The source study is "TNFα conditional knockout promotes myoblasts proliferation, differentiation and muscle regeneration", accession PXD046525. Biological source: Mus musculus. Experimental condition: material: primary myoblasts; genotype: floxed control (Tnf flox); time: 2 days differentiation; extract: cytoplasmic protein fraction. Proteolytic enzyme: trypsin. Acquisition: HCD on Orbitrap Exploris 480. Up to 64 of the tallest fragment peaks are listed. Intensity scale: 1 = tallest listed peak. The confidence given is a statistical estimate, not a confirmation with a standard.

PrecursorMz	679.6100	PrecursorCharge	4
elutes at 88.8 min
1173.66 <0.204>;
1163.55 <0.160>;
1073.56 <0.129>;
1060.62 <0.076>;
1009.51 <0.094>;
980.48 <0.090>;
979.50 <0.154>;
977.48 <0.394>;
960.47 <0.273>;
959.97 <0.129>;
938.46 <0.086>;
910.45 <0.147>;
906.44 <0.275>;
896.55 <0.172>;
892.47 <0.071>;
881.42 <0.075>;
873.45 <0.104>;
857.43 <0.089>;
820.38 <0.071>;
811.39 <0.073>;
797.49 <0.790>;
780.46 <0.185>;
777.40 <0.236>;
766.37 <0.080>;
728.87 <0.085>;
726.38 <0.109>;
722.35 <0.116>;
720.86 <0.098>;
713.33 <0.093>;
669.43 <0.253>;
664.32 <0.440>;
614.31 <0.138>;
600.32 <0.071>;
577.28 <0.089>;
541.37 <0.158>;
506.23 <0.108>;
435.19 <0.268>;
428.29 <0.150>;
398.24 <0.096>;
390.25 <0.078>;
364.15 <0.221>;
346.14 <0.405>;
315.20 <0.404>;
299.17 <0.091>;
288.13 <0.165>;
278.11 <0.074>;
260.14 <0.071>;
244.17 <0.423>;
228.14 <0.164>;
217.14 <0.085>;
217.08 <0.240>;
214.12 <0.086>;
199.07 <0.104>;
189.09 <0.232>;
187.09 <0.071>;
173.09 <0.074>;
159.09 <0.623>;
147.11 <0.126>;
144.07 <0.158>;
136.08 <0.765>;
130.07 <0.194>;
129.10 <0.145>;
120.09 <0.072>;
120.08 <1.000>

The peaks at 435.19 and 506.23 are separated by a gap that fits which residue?
They sit 71.04 apart, and that matches alanine (A) (residue mass 71.04).

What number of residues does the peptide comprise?
Number of residues: 25.

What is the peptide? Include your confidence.
DTFAATASQLHSNVVNYVQQILAPK
ID confidence: firm

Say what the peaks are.
120.08 is immonium F | 129.10 is y1-18 | 136.08 is immonium Y | 147.11 is y1 | 173.09 is int. AT | 189.09 is a2 | 199.07 is b2-18 | 214.12 is int. NV | 217.08 is b2 | 244.17 is y2 | 278.11 is int. NY | 315.20 is y3 | 346.14 is b3-18 | 364.15 is b3 | 428.29 is y4 | 435.19 is b4 | 506.23 is b5 | 541.37 is y5 | 669.43 is y6 | 722.35 is b14(2+) | 780.46 is y7-17 | 797.49 is y7 | 820.38 is b16-17(2+) | 896.55 is y8 | 910.45 is b17(2+) | 959.97 is b18(2+) | 960.47 is b18(2+) isotope | 1173.66 is y10
Likely co-fragmented peptide: LNAVVNDFWAEISESVDK, 3+, precursor 679.34. Ions: 228.14 is b2 | 299.17 is b3 | 398.24 is b4 | 577.28 is y5 | 664.32 is y6 | 726.38 is b7 | 777.40 is y7 | 873.45 is b8 | 906.44 is y8 | 977.48 is y9